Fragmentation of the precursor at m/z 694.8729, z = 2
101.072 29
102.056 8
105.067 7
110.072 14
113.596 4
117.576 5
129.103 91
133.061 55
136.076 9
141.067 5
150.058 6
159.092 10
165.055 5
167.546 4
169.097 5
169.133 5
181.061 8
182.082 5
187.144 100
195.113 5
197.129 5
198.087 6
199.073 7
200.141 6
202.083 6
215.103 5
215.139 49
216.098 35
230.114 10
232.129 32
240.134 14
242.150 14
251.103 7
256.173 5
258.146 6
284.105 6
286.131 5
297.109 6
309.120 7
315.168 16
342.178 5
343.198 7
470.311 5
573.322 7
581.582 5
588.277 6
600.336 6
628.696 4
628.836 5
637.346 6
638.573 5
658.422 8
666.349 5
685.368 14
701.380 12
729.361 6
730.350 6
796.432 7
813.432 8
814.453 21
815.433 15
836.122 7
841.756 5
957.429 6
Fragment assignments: 133.061 is y1 +N; 232.129 is y2 +V; 215.139 is b2 +TL; 573.322 is b5 +EKT; 701.380 is b6 +Q; 814.453 is b7 +L; 628.836 is b11^2; 215.103 is y2-NH3; 342.178 is y3-H2O; 197.129 is b2-H2O; 187.144 is a2; 315.168 is SQV internal; 343.198 is TQL internal; 101.072 is immonium Q; 102.056 is immonium E
Candidate sequences:
1. TLEKTQLQSQVN, probability 0.99
Elemental formula: C58H101N17O22 | Monoisotopic mass: 1387.7307 Da | Precursor mass error: +0.4 ppm | Intensity explained: 44% | Bond coverage: 6 of 11 | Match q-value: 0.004 | Protein: Putative Murein lipoprotein (Modular protein) (NITMOv2_2049, A0A0K2GBY7) | Location: 48-59 | Measured neutral mass: 1387.731 Da | Peptide ends: one end was not made by the enzyme | Order not shown by the fragments: T1-L2, E3-T5, Q8-Q10

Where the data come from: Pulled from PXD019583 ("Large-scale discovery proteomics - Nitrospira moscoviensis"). Origin (species): Nitrospira moscoviensis. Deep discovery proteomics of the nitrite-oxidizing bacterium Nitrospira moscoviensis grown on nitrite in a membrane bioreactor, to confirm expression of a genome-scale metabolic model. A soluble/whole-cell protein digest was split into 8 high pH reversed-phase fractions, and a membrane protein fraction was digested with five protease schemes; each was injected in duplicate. Sample details: strain: M-1; genome: NZ_CP011801.1; material: cells; medium: NOB mineral salts medium with nitrite; setting: membrane bioreactor, steady state; extract: membrane protein fraction (DDM solubilised). The peptides come from proteins digested with chymotrypsin. Note that the instrument was Q Exactive.